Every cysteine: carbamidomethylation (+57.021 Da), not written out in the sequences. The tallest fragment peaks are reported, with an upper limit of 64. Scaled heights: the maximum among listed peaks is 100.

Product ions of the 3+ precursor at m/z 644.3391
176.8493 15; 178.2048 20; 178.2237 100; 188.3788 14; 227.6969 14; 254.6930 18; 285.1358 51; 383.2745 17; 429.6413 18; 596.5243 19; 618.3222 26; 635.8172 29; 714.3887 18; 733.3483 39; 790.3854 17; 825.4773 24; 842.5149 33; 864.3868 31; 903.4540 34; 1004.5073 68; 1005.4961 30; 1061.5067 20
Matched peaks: 618.3222 y7; 733.3483 y8 +D; 864.3868 y9 +M; 383.2745 b3 +RII; 825.4773 b7
Hits:
* RIILEAEK(gg)MDGAASQGK (90%)
Modifications: a diglycine remnant of ubiquitin on K8
Organism: Homo sapiens
Observed mass: 1929.995 Da
Order not fixed by the main ion series: R1-I3, L4-E7, G11-K17

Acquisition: The biological source of the sample is Homo sapiens. Conditions of this sample: strain: HEK293T; material: cells; extract: K-ε-GG ubiquitin remnant peptide enrichment. Protease used: trypsin. Tandem mass spectra were obtained on Orbitrap Fusion Lumos by means of HCD fragmentation.